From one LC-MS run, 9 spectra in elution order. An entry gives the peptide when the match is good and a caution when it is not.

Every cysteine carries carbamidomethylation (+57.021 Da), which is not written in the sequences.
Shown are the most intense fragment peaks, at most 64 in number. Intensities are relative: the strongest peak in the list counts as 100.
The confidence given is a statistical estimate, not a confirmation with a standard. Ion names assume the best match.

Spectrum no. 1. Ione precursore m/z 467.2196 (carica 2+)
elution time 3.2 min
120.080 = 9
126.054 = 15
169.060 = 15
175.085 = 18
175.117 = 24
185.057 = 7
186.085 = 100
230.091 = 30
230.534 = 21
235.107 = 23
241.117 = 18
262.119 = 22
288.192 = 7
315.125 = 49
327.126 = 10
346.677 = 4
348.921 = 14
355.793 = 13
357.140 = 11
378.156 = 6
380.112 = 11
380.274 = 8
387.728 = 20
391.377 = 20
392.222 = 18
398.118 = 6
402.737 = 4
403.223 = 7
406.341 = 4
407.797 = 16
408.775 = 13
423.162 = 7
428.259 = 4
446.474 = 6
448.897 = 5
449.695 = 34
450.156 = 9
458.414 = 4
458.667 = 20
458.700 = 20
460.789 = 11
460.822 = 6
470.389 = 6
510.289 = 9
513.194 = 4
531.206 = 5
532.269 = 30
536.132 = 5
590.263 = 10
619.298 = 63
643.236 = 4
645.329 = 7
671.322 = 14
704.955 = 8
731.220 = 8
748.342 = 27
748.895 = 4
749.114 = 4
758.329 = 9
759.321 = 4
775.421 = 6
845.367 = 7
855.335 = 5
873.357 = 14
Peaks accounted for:
- 175.117: y1 +R
- 403.223: y3 +EV
- 532.269: y4 +E
- 619.298: y5 +S
- 748.342: y6 +E
- 186.085: b2 +AN
- 315.125: b3 +E
- 531.206: b5 +SE
- 759.321: b7 +EV
- 845.367: y7-17
- 169.060: b2-17
- 513.194: b5-18
- 458.700: prec-17^2+
Putative IDs: {"ANESEEVR": "95%"}
PTMs: none; Elemental formula: C36H60N12O17; Calculated mass: 932.4199 Da; Protein match: Calpain small subunit 1 (CAPNS1, P04632); Protein positions: 92-99; Organism: Homo sapiens; Measured neutral mass: 932.425 Da; Cleavage: one end was not made by the enzyme

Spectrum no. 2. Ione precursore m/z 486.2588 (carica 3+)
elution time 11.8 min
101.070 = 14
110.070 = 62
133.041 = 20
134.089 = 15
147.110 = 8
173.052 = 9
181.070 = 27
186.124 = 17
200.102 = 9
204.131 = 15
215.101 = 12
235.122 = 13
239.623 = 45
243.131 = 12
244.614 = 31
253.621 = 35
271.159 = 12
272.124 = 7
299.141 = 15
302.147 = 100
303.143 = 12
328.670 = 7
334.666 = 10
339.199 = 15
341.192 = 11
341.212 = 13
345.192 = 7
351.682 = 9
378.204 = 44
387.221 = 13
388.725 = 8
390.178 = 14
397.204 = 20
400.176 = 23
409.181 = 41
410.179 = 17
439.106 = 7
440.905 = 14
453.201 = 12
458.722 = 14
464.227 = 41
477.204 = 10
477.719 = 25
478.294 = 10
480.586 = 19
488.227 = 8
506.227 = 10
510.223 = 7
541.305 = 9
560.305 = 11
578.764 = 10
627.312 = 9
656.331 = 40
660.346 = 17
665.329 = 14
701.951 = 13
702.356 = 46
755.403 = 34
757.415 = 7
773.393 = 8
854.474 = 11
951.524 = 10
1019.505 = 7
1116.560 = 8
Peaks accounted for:
- 147.110: y1 +K
- 204.131: y2 +G
- 341.192: y3 +H
- 541.305: y5 +TV
- 271.159: y5^2+
- 656.331: y6 +D
- 328.670: y6^2+
- 755.403: y7 +V
- 378.204: y7^2+
- 854.474: y8 +V
- 951.524: y9 +P
- 660.346: y13^2+
- 235.122: b2 +HP
- 409.181: b4 +SS
- 506.227: b5 +P
- 253.621: b5^2+
- 302.147: b6^2+ +P
- 702.356: b7 +V
- 351.682: b7^2+
- 458.722: b9^2+ +VD
- 1116.560: b11 +TV
- 627.312: b12^2+ +H
- 186.124: y2-18
- 488.227: b5-18
- 244.614: b5-18^2+
- 480.586: prec-17^3+
- 215.101: int VD
- 272.124: int PSS
- 110.070: Imm-H
Putative IDs: {"HPSSPPVVDTVHGK": "99%"}
PTMs: none; Elemental formula: C64H101N19O20; Calculated mass: 1455.7470 Da; Protein match: Liver carboxylesterase 1 (CES1, P23141); Protein positions: 19-32; Organism: Homo sapiens; Measured neutral mass: 1455.755 Da; Cleavage: one end was not made by the enzyme

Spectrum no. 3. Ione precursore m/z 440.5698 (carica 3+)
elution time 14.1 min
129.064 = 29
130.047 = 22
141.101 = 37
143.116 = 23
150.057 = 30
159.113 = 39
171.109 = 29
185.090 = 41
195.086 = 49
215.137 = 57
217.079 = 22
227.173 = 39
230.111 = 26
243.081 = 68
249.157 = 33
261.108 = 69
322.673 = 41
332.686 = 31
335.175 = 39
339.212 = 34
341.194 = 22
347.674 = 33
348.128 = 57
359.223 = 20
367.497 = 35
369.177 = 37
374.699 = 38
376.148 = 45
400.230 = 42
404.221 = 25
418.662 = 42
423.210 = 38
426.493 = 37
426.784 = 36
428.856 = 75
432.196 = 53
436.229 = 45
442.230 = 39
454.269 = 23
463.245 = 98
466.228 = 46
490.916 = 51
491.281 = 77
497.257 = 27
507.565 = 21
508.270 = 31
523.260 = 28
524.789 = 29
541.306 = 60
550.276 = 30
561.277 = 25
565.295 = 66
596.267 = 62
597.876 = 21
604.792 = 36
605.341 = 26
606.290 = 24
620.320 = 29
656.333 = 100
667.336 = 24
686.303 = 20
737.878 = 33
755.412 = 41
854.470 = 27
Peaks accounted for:
- 341.194: y3 +HGK
- 541.306: y5 +TV
- 656.333: y6 +D
- 755.412: y7 +V
- 854.470: y8 +V
- 524.789: y10^2+ +PP
- 185.090: b2 +PS
- 369.177: b4 +SP
- 466.228: b5 +P
- 565.295: b6 +V
Putative IDs: {"PSSPPVVDTVHGK": "99%"}
PTMs: none; Elemental formula: C58H94N16O19; Calculated mass: 1318.6881 Da; Protein match: Liver carboxylesterase 1 (CES1, P23141); Protein positions: 20-32; Organism: Homo sapiens; Measured neutral mass: 1318.688 Da; Cleavage: one end was not made by the enzyme

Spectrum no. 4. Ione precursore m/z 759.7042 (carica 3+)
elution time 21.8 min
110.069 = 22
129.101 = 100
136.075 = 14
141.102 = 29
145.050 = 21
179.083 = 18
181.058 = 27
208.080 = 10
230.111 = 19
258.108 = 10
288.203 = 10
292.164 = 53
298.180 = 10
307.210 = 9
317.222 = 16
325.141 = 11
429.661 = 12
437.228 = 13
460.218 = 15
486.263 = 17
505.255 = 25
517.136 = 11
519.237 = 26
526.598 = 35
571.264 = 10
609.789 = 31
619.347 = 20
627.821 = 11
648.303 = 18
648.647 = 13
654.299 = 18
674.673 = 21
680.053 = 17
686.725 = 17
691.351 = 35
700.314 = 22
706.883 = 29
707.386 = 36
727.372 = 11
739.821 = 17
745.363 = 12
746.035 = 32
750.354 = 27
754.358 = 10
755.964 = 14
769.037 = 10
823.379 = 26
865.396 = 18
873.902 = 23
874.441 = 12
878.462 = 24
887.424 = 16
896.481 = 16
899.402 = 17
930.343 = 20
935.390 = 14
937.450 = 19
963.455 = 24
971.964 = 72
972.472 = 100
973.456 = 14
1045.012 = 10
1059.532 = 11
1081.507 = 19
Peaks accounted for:
- 505.255: y4
- 878.462: y7 +PYL
- 823.379: y13^2+
- 873.902: y14^2+ +T
- 971.964: y16^2+ +PV
- 874.441: b7
- 700.314: b11^2+
- 937.450: b15^2+
- 129.101: y1-18
- 865.396: y14-17^2+
- 963.455: y16-17^2+
- 179.083: a1
- 110.069: Imm-H
- 136.075: Imm-Y
- 972.472: y16^2+ isotope
Putative IDs: {"(carb)-YKPVTNQVECHPYLTQEK": "25%", "YK(carb)PVTNQVECHPYLTQEK": "10%"}
These differ only in where the modification sits.
Measured neutral mass: 2276.091 Da

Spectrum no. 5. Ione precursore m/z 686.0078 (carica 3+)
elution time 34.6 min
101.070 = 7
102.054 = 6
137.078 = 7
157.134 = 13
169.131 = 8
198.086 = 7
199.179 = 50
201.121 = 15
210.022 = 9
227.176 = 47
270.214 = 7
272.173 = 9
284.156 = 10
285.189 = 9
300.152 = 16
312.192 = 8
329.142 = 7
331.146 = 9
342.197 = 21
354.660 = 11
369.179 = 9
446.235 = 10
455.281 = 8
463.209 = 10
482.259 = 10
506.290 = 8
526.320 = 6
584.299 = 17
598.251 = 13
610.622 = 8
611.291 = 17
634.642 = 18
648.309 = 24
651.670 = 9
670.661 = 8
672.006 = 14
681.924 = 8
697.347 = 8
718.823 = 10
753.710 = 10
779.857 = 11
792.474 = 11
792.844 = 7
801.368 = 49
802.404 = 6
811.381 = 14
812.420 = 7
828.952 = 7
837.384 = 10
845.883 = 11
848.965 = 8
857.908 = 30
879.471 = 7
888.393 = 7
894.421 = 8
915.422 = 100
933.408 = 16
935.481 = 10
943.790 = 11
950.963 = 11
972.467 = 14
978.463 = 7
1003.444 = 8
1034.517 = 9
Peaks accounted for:
- 801.368: y12^2+
- 857.908: y13^2+ +I
- 915.422: y14^2+ +D
- 648.309: y15^3+ +L
- 227.176: b2 +LL
- 342.197: b3 +D
- 455.281: b4 +I
- 526.320: b5 +A
- 792.844: y12-17^2+
- 199.179: a2
Putative IDs: {"LLDIACWIHHKYNSDK(carb)": "20%", "LLDIACWIHHK(carb)YNSDK": "15%"}
These differ only in where the modification sits.
Measured neutral mass: 2055.002 Da

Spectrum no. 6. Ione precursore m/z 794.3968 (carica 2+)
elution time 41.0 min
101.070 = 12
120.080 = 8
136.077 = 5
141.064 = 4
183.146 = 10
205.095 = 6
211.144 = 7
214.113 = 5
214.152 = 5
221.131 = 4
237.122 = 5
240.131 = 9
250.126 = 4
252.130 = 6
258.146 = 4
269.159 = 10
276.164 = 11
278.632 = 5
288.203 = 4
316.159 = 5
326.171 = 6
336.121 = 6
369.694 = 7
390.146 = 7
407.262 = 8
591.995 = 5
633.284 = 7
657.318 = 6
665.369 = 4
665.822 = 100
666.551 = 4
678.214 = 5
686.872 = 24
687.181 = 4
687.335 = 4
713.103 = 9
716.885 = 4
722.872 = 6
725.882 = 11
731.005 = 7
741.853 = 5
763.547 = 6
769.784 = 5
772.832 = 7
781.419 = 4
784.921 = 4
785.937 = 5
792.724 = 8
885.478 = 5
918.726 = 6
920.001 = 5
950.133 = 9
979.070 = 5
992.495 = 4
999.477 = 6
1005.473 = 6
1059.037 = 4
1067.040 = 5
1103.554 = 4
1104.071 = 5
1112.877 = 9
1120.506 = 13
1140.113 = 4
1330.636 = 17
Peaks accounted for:
- 276.164: y2 +TR
- 687.335: y5 +FTY
- 1005.473: y8 +GNF
- 1120.506: y9 +D
- 1330.636: y11 +PI
- 665.822: y11^2+
- 258.146: b2 +(carb)-TI
- 657.318: y11-17^2+
- 240.131: b2-18
- 326.171: int PID
- 120.080: Imm-F
- 136.077: Imm-Y
Putative IDs: {"(carb)-TIPIDGNFFTYTR": "35%"}
Measured neutral mass: 1586.779 Da

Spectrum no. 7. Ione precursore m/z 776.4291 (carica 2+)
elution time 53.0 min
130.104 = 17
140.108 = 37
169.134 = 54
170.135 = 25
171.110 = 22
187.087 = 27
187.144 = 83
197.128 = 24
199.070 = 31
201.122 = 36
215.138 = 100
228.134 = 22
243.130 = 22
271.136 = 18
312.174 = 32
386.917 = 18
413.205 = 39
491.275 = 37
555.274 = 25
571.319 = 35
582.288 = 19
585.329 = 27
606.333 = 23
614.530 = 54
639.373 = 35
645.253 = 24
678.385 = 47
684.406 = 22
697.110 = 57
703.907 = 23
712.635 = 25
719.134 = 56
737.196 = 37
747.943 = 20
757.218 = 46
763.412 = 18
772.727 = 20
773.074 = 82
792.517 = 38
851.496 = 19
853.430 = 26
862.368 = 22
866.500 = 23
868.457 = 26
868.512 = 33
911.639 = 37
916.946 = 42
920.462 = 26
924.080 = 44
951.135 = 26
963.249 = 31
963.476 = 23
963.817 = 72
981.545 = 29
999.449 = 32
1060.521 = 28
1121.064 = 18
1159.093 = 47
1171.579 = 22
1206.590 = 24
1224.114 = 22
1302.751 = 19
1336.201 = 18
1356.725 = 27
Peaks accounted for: -
Putative IDs: unassigned
Measured neutral mass: 1550.844 Da

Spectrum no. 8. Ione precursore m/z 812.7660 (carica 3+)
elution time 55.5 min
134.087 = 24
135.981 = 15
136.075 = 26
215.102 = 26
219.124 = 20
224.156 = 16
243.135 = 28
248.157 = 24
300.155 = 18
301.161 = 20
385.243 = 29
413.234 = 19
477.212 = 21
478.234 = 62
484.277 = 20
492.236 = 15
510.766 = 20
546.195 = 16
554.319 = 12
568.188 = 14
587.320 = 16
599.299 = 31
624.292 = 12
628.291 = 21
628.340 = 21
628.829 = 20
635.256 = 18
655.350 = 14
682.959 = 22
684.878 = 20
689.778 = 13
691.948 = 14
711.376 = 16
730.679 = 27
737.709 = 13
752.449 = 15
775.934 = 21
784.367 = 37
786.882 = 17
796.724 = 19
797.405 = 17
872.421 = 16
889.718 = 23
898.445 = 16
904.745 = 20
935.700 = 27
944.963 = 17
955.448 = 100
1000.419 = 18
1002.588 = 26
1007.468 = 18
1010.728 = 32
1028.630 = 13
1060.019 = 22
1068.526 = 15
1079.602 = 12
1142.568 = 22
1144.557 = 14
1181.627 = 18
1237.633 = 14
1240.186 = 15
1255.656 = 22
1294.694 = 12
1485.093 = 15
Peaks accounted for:
- 955.448: y8
- 478.234: y8^2+
- 1068.526: y9 +L
- 1181.627: y10 +L
- 1294.694: y11 +L
- 243.135: b2 +IE
- 300.155: b3 +G
- 413.234: b4 +I
- 484.277: b5 +A
- 599.299: b6 +D
- 898.445: b9 +LGE
- 1142.568: b11 +MI
- 1255.656: b12 +L
- 1237.633: b12-18
- 385.243: a4
Putative IDs: {"IEGIADLGEMILLLPVCPPEEK": "90%"}
PTMs: only the fixed ones; Elemental formula: C109H182N24O34S2; Calculated mass: 2435.2692 Da; Protein match: Glutathione S-transferase A1 (GSTA1, P08263); Protein positions: 96-117; Organism: Homo sapiens; Measured neutral mass: 2435.276 Da; Cleavage: one end was not made by the enzyme

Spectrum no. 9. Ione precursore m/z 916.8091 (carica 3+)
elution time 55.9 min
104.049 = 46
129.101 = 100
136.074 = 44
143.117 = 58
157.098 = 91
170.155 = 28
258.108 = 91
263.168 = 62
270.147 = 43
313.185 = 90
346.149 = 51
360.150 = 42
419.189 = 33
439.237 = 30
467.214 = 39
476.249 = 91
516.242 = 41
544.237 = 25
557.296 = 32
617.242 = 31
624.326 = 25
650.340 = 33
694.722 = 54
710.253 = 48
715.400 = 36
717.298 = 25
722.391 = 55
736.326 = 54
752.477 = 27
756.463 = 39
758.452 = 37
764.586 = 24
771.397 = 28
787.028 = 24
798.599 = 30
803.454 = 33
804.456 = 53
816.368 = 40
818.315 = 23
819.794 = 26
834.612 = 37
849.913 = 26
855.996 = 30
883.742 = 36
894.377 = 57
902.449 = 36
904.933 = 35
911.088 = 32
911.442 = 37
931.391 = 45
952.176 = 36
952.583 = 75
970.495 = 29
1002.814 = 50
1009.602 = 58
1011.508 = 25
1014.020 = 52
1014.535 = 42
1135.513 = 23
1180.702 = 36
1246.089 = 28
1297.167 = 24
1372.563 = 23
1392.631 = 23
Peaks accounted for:
- 756.463: y8
- 952.583: y10 +PV
- 1009.602: y11 +G
- 804.456: y17^2+
- 970.495: y20^2+ +GCD
- 1014.020: y21^2+ +S
- 157.098: b1 +(carb)-I
- 313.185: b3 +VG
- 476.249: b4 +Y
- 722.391: b6 +FV
- 129.101: a1
- 136.074: Imm-Y
Putative IDs: {"(carb)-IVGYFVSGCDPSIMGIGPVPAISGALK": "40%"}
Measured neutral mass: 2747.405 Da

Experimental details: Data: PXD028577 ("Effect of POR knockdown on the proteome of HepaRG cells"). Origin (species): Homo sapiens. Experimental condition: strain: HepaRG; material: differentiated HepaRG cells. Proteins were proteolysed with trypsin. These spectra were measured on 6550 iFunnel Q-TOF LC/MS.